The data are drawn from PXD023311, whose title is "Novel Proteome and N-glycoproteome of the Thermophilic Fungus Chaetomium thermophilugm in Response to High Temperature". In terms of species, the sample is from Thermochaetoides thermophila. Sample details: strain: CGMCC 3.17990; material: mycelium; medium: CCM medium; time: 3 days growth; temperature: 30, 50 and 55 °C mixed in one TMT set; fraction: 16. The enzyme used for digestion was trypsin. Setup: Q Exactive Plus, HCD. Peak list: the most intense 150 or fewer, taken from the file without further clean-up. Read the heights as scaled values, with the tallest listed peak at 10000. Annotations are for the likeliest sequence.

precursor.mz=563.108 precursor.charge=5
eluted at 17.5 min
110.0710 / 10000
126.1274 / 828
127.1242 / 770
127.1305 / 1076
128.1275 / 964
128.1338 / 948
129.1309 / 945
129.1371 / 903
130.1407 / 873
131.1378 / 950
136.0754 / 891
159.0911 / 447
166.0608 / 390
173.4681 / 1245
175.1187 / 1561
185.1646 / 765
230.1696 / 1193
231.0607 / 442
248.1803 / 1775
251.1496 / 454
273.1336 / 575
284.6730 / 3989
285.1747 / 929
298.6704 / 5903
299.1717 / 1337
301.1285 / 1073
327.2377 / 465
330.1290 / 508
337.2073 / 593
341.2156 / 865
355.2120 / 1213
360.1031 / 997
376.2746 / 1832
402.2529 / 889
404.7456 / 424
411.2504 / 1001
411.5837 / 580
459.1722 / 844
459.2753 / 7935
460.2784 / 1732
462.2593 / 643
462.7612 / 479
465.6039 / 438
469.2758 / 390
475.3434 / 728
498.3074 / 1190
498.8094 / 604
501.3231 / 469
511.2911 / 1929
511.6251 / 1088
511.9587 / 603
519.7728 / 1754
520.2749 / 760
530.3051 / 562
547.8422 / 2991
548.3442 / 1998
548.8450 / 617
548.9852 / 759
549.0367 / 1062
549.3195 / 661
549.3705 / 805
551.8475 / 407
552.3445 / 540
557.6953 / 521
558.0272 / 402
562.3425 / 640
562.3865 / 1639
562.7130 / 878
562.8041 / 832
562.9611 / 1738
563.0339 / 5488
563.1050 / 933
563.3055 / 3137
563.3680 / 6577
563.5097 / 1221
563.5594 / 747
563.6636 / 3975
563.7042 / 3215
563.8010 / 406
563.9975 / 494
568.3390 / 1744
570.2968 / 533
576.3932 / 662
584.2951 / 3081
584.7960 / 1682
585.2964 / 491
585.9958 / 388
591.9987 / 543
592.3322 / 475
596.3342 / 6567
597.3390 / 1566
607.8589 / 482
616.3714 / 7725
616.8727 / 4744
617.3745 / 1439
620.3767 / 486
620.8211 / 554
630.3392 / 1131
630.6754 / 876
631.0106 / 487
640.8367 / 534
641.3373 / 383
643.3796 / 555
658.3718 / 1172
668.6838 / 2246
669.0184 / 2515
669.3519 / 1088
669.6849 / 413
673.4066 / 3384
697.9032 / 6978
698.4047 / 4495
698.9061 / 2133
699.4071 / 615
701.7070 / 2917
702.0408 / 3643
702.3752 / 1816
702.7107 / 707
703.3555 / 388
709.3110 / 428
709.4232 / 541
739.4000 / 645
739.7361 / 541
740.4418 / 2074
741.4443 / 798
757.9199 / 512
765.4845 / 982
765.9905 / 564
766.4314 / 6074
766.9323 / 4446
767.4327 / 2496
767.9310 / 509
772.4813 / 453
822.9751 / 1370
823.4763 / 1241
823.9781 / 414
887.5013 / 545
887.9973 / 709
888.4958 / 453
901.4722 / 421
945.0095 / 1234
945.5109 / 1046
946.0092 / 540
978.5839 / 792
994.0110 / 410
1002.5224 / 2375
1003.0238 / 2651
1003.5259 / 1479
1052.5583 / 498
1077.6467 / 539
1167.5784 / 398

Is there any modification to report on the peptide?
Yes, modified as follows: a TMT 6/10/11-plex tag on the N-terminus.

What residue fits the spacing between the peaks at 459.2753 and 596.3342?
Gap: 137.0589 | Match: histidine (H) | Residue mass: 137.0589

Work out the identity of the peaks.
175.1187 (y1), 530.3051 (y5), 740.4418 (y7), 498.3074 (y9++), 547.8422 (y10++), 616.3714 (y11++), 411.2504 (y11+++), 697.9032 (y12++), 465.6039 (y12+++), 766.4314 (y13++), 511.2911 (y13+++), 822.9751 (y14++), 548.9852 (y14+++), 887.5013 (y15++), 591.9987 (y15+++), 945.0095 (y16++), 630.3392 (y16+++), 1002.5224 (y17++), 668.6838 (y17+++), 701.7070 (y18+++), 739.4000 (y19+++), 402.2529 (b2), 459.2753 (b3), 596.3342 (b4), 298.6704 (b4++), 709.4232 (b5), 355.2120 (b5++), 404.7456 (b6++), 462.2593 (b7++), 519.7728 (b8++), 1167.5784 (b9), 584.2951 (b9++), 640.8367 (b10++), 978.5839 (y9-NH3), 1077.6467 (y10-NH3), 607.8589 (y11-NH3++), 757.9199 (y13-NH3++), 994.0110 (y17-NH3++), 568.3390 (a4), 563.1050 (prec^5), 231.0607 (internal DD), 251.1496 (internal HI), 273.1336 (internal HY-CO), 301.1285 (internal HY), 330.1290 (internal VDD), 360.1031 (internal DDE), 459.1722 (internal VDDE), 110.0710 (imm. H), 136.0754 (imm. Y), 230.1696 (cleaved tag), 126.1274 (tag reporter), 127.1242 (tag reporter), 127.1305 (tag reporter), 128.1275 (tag reporter), 128.1338 (tag reporter), 129.1309 (tag reporter), 129.1371 (tag reporter), 130.1407 (tag reporter), 131.1378 (tag reporter), 299.1717 (b4++ isotope), 411.5837 (y11+++ isotope), 460.2784 (b3 isotope), 462.7612 (b7++ isotope), 498.8094 (y9++ isotope), 511.6251 (y13+++ isotope), 511.9587 (y13+++ 2nd isotope), 520.2749 (b8++ isotope), 548.3442 (y10++ isotope), 548.8450 (y10++ 2nd isotope), 549.3195 (y14+++ isotope), 584.7960 (b9++ isotope), 585.2964 (b9++ 2nd isotope), 592.3322 (y15+++ isotope), 597.3390 (b4 isotope), 616.8727 (y11++ isotope), 617.3745 (y11++ 2nd isotope), 630.6754 (y16+++ isotope), 631.0106 (y16+++ 2nd isotope), 641.3373 (b10++ isotope), 669.0184 (y17+++ isotope), 669.3519 (y17+++ 2nd isotope), 669.6849 (y17+++ 3rd isotope), 698.4047 (y12++ isotope), 698.9061 (y12++ 2nd isotope), 699.4071 (y12++ 3rd isotope), 702.0408 (y18+++ isotope), 702.3752 (y18+++ 2nd isotope), 702.7107 (y18+++ 3rd isotope), 739.7361 (y19+++ isotope), 741.4443 (y7 isotope), 766.9323 (y13++ isotope), 767.4327 (y13++ 2nd isotope), 767.9310 (y13++ 3rd isotope), 823.4763 (y14++ isotope), 823.9781 (y14++ 2nd isotope), 887.9973 (y15++ isotope), 888.4958 (y15++ 2nd isotope), 945.5109 (y16++ isotope), 946.0092 (y16++ 2nd isotope), 1003.0238 (y17++ isotope), 1003.5259 (y17++ 2nd isotope)

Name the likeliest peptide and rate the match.
(+229.16)-TAGHIVDDEIHYHVVRPLQAGVR, very high, 99%